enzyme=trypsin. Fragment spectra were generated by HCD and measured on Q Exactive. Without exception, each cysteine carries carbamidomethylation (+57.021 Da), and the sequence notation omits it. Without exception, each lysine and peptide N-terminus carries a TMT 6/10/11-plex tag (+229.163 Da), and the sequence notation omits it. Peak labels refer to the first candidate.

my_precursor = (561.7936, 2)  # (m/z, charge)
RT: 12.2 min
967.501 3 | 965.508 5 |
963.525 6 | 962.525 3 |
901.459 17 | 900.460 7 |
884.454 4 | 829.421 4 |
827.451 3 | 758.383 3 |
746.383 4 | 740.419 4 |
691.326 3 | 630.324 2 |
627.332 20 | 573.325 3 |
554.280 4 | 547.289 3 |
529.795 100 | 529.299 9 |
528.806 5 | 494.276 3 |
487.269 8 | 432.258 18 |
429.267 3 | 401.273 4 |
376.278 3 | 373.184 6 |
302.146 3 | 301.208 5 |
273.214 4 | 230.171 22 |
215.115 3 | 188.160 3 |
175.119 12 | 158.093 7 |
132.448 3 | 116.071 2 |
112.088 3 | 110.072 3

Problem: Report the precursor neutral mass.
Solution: First m/z − 1.00728, then × 2: 1121.573 Da.

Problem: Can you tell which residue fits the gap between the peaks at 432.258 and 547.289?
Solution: The match is aspartate (D): gap 115.031, residue mass 115.027.

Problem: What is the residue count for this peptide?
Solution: Peptide length = 8 residues.

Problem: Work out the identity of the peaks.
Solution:
y1: 175.119
y4: 432.258
y5: 547.289
b1: 301.208
b2: 429.267
b4: 691.326
y1-17: 158.093
y2-17: 215.115
y3-17: 302.146
y6-64: 630.324
y7-64: 758.383
b4-64: 627.332
b5-64: 740.419
b6-64: 827.451
a1: 273.214
a2: 401.273
parent-64^2: 529.795
imm(R-17): 112.088
cleaved tag: 230.171

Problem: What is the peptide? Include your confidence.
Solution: AQM[Oxidation]DLSGR
Est. probability: 99%
Runners-up: none close

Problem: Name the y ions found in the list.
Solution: y1, y4 and y5.

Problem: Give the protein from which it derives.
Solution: Coagulation factor XIII A chain (F13A1, P00488), residues 246 to 253.

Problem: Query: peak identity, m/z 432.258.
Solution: The peak at m/z 432.258 comes from y4, that is, the last 4 residues (LSGR), charge 1+.